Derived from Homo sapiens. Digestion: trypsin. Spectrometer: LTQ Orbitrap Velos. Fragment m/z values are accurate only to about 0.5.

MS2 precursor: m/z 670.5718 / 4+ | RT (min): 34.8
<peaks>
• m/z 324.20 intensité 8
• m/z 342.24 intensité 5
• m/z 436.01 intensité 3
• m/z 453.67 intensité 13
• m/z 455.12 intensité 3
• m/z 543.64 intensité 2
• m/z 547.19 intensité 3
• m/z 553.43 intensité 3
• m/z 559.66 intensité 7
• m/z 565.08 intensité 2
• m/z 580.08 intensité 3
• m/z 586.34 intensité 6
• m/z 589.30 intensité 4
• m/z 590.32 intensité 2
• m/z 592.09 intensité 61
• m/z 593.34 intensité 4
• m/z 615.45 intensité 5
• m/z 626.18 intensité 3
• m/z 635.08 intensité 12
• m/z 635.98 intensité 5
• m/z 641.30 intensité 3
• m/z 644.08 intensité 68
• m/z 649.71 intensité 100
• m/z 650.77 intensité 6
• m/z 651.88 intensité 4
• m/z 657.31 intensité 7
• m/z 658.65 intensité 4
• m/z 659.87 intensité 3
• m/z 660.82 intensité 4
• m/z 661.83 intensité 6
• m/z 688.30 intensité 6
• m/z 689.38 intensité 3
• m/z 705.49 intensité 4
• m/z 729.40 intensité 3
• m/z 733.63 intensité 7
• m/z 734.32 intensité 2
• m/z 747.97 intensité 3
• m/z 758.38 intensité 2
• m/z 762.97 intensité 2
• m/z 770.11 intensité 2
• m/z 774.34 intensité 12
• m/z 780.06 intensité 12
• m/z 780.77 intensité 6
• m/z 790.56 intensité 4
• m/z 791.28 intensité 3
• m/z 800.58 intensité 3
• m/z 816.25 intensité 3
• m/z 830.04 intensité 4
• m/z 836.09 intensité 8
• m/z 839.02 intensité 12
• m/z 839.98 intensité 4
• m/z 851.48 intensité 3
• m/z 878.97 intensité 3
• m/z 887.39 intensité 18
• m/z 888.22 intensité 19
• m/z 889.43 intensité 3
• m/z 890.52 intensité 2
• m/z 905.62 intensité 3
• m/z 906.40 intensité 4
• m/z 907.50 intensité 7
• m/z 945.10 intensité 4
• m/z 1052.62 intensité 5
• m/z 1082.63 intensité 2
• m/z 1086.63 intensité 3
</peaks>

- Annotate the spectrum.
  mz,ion
342.24,b3
453.67,b8^2
589.30,y5
592.09,y15^3
688.30,y6
689.38,y6 isotope
774.34,b7-17 or y20-18^3
780.06,y20^3
790.56,y13^2
791.28,b7
836.09,b22^3
839.02,y14^2
887.39,y15^2
906.40,b8
945.10,y16^2
1052.62,y18^2

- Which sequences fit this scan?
  GFHPHSKDPPLFC(+57.02)SC(+57.02)SHVTVVDR - almost certain, 99%

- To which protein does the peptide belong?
  STAM-binding protein (STAMBP, O95630), residues 394 to 416.

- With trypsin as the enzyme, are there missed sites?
  1 left uncut: after K7.

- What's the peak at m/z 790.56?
  You are looking at y13^2 at m/z 790.56, which corresponds to the last 13 residues (LFCSCSHVTVVDR), charge 2+.

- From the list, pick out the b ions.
  b3, b7, b8 and b22.